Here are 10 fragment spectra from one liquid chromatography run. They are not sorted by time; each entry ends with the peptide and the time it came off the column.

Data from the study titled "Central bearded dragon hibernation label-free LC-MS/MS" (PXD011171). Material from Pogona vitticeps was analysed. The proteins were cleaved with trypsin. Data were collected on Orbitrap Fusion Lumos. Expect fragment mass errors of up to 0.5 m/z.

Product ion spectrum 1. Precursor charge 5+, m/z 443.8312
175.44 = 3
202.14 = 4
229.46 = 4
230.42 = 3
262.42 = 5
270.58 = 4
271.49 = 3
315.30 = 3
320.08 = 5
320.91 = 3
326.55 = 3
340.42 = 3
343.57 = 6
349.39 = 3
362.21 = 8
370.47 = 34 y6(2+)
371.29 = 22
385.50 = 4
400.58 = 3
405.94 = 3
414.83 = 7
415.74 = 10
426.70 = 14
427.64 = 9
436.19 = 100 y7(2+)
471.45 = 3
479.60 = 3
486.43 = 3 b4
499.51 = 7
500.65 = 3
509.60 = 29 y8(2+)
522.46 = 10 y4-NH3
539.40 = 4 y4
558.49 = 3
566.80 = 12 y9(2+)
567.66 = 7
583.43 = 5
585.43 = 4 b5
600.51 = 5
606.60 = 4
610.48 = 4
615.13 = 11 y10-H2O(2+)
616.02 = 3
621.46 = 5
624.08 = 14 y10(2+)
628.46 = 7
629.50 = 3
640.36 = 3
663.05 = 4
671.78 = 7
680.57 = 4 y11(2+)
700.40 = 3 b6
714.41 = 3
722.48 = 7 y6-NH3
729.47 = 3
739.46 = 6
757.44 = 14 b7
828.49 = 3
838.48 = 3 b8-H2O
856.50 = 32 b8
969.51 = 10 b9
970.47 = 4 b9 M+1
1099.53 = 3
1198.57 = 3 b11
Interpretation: VEEKVDGVINDFMTVHRAR
Confidence: 0.99
Alternative assignments: -
tR = 54.7 min

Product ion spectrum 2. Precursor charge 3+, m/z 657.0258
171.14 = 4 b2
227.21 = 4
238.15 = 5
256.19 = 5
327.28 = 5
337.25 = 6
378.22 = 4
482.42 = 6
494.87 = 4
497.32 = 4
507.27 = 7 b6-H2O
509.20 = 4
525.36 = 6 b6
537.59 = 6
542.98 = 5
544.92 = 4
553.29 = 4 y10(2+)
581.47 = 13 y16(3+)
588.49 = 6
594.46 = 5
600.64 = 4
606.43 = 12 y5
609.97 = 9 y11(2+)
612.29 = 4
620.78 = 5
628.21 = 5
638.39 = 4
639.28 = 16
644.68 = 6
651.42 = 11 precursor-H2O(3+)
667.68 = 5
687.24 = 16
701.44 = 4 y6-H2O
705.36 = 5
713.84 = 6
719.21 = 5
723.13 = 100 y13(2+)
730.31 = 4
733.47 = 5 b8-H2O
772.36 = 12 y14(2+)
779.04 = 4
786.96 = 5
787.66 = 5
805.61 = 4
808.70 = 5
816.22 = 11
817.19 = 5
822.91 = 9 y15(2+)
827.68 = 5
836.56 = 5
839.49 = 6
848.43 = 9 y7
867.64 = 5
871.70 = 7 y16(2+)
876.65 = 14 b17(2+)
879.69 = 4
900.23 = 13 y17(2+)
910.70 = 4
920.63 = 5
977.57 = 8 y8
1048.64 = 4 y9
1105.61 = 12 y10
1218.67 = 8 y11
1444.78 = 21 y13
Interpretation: GLGPTVPELGAEELPKYAK
Confidence: 0.99
Alternative assignments: -
tR = 55.5 min

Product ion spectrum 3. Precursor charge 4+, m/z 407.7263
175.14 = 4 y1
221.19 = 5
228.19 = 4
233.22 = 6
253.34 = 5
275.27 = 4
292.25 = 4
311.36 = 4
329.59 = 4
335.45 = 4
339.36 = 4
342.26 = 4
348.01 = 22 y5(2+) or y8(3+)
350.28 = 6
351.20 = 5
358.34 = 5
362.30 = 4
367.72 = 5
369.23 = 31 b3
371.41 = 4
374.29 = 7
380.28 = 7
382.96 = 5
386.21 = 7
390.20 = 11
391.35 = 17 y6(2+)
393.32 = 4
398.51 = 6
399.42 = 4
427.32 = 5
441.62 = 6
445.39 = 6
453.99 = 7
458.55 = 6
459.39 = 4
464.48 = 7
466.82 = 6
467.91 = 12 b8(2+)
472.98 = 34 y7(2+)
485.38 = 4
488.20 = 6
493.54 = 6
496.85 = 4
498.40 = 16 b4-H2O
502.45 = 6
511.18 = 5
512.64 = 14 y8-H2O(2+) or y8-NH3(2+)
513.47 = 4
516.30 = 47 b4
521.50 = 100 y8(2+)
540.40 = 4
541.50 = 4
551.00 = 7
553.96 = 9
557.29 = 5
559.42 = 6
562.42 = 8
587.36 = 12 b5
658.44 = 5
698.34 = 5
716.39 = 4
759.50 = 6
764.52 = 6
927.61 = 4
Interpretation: RPDFAPYSHLRIR
Confidence: 0.99
Alternative assignments: -
tR = 46.5 min

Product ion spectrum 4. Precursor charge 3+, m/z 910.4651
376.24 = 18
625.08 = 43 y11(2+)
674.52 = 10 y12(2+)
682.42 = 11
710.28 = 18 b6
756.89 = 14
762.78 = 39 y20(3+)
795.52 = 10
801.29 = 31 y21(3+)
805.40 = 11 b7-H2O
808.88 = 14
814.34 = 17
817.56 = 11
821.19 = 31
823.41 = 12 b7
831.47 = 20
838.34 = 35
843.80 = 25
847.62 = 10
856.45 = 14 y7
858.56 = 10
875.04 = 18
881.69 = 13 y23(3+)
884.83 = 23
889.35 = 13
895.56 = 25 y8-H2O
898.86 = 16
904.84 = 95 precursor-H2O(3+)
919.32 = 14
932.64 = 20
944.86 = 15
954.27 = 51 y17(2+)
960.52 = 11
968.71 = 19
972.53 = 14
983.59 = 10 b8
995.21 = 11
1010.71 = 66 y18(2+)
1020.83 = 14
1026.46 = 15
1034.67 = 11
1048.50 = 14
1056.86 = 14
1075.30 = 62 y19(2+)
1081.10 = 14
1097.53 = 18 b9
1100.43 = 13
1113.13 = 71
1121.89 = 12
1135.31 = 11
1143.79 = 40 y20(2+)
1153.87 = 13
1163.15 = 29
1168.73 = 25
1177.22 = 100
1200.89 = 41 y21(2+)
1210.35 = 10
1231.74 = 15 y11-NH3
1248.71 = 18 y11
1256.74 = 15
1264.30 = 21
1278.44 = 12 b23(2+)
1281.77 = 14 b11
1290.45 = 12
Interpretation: SIQDHEIC(cam)NLATVPTHGVVTRPER
Confidence: 0.99
Alternative assignments: -
tR = 46.8 min

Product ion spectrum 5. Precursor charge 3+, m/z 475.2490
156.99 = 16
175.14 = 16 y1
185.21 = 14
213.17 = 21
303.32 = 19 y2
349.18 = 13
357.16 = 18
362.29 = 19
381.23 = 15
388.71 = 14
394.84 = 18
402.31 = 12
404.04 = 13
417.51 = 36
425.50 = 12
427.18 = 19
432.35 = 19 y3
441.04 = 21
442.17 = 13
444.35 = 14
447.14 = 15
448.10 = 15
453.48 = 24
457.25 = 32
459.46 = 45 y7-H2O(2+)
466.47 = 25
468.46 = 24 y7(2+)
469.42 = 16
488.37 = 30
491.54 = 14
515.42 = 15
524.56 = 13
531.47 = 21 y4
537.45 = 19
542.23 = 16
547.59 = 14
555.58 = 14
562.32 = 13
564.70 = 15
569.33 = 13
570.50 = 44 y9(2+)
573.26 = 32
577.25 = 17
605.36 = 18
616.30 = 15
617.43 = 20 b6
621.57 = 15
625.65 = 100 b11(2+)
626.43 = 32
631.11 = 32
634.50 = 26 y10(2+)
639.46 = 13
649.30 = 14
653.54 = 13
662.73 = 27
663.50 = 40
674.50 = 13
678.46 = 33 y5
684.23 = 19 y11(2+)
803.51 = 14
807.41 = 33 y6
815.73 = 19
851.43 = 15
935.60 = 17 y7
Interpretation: GVQGFQEFVEKR
Confidence: 0.99
Alternative assignments: -
tR = 51.1 min

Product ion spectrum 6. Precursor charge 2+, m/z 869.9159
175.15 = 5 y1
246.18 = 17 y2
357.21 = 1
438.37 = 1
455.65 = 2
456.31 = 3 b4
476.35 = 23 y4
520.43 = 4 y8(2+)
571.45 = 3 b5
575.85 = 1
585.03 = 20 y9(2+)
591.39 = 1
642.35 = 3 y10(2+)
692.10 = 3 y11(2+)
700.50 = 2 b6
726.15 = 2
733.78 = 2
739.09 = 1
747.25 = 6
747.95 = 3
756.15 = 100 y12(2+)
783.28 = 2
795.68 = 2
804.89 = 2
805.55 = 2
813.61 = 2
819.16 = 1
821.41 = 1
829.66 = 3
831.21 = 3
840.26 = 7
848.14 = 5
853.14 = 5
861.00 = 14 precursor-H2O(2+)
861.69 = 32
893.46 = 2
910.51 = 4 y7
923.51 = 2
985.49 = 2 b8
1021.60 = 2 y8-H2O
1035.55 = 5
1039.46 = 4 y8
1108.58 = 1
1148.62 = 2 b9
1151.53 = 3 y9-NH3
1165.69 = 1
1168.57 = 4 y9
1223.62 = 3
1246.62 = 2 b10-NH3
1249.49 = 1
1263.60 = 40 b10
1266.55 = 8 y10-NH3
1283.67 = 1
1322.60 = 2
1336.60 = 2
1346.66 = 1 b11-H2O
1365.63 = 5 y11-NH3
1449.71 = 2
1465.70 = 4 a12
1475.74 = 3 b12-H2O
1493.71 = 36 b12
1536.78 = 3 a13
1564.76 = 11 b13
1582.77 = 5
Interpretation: IDKVDEERYDTEAR
Confidence: 0.99
Alternative assignments: -
tR = 35.5 min

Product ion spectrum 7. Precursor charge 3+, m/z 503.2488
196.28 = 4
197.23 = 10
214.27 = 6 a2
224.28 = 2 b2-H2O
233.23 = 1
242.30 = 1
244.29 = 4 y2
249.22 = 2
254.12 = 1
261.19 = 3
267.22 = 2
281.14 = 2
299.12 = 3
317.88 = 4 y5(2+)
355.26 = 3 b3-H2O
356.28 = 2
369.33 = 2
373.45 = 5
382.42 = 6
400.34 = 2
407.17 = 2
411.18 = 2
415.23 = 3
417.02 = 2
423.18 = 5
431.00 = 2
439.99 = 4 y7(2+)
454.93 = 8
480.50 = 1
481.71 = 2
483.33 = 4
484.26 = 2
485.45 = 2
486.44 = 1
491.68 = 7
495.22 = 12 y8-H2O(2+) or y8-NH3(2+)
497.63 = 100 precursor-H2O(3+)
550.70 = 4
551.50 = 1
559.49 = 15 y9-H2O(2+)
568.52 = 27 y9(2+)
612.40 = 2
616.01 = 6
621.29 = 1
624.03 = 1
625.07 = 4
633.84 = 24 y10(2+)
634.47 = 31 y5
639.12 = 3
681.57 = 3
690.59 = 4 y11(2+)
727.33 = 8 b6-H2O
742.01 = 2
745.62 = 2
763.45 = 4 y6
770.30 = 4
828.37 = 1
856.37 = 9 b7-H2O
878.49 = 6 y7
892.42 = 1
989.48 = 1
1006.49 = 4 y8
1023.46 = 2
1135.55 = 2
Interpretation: QIMEQDEHPRPK
Confidence: 0.99
Alternative assignments: -
tR = 30.7 min

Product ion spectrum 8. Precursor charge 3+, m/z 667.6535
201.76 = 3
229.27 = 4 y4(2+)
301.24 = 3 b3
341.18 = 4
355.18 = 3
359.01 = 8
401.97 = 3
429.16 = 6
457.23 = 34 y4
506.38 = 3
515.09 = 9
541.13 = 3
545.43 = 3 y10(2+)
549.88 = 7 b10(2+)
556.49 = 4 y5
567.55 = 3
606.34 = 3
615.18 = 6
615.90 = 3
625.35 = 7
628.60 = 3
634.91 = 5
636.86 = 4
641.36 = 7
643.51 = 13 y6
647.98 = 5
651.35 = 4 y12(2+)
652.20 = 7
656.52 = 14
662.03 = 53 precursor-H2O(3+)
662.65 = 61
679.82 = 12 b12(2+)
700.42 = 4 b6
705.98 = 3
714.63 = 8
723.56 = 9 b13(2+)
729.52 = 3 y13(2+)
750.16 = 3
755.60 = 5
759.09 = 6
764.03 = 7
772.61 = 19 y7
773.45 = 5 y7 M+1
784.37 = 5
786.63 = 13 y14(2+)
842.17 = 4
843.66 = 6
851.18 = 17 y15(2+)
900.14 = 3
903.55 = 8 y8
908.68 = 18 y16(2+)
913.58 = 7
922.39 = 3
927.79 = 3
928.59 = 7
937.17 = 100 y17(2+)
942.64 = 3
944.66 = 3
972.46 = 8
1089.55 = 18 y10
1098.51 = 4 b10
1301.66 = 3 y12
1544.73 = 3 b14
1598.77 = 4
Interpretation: KGDENRPDGEMESVPKGR
Confidence: 0.99
Alternative assignments: -
tR = 32.8 min

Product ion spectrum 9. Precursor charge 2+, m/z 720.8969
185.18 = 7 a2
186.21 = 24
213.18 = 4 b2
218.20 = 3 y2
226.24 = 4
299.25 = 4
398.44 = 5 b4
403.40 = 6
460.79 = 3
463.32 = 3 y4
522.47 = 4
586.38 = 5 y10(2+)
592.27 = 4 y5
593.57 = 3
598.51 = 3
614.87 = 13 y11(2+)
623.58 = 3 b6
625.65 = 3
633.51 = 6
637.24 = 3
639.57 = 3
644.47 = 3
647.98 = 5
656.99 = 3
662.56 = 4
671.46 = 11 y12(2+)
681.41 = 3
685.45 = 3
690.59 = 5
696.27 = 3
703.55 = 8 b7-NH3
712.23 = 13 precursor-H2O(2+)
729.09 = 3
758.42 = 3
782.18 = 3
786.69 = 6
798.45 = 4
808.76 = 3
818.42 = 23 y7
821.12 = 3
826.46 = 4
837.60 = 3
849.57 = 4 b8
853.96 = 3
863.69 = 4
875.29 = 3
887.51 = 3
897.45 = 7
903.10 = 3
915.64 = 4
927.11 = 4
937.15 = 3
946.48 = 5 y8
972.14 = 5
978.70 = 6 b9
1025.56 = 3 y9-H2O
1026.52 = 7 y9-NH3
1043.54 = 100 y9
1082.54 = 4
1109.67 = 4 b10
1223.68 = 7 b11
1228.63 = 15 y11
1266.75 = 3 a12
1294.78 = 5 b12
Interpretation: VLGKPKPEEMNAK
Confidence: 0.99
Alternative assignments: -
tR = 31.9 min

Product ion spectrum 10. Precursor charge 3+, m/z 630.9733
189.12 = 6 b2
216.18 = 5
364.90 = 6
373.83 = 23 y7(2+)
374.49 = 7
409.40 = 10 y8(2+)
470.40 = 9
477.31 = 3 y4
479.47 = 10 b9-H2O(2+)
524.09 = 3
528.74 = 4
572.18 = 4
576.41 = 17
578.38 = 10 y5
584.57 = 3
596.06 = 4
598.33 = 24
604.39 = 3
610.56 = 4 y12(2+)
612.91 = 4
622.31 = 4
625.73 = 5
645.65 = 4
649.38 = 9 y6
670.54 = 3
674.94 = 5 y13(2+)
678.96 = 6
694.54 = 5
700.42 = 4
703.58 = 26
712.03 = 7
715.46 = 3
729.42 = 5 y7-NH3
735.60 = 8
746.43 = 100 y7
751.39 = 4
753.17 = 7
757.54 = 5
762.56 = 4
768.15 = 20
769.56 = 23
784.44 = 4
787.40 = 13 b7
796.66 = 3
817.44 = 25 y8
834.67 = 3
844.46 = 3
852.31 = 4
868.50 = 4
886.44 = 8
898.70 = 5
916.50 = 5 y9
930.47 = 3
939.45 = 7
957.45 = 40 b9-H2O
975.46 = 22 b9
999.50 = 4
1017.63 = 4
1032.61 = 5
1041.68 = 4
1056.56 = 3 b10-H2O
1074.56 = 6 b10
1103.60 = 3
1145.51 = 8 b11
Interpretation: STPKEEDTSVAPATQSSR
Confidence: 0.99
Alternative assignments: -
tR = 31.7 min